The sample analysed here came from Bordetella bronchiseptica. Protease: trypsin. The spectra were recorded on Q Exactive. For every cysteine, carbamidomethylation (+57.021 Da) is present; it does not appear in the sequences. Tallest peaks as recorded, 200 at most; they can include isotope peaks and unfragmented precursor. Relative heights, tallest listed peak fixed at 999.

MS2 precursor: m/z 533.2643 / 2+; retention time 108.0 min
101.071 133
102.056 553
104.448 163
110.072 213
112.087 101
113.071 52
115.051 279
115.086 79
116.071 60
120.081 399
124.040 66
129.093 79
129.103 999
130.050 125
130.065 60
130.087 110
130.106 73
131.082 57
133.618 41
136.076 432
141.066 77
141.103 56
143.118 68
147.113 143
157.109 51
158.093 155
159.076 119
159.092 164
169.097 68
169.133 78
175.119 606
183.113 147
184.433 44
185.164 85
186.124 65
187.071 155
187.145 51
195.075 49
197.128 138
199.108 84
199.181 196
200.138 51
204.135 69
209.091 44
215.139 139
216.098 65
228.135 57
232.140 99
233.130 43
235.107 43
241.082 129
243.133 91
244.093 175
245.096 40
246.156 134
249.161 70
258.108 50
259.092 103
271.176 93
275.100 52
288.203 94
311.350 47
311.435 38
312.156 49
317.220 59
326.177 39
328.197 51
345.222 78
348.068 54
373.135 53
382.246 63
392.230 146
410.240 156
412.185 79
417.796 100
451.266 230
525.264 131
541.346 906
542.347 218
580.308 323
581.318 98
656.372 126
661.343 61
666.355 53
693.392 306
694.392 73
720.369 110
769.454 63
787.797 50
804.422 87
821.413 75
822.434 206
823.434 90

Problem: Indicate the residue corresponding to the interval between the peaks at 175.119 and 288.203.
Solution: The step is 113.084; leucine or isoleucine (L/I) has residue mass 113.084 and matches it.

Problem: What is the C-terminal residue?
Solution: It is arginine (R).

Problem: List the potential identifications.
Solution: GGEELEYLR
ID confidence: 0.99
Runners-up: -

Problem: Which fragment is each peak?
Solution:
ion	m/z
y1+	175.119
y2+	288.203
y3+	451.266
y4+	580.308
y5+	693.392
y6+	822.434
b2+	115.051
b3+	244.093
b4+	373.135
y1-H2O+	157.109
y1-NH3+	158.093
y2-NH3+	271.176
y6-H2O+	804.422
a3+	216.098
E immonium	102.056
R-NH3 immonium	112.087
Y immonium	136.076
b3+ isotope	245.096
y5+ isotope	694.392
y6+ isotope	823.434

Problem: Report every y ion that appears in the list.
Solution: y1, y2, y3, y4, y5 and y6.

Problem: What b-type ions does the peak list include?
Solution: b2, b3 and b4.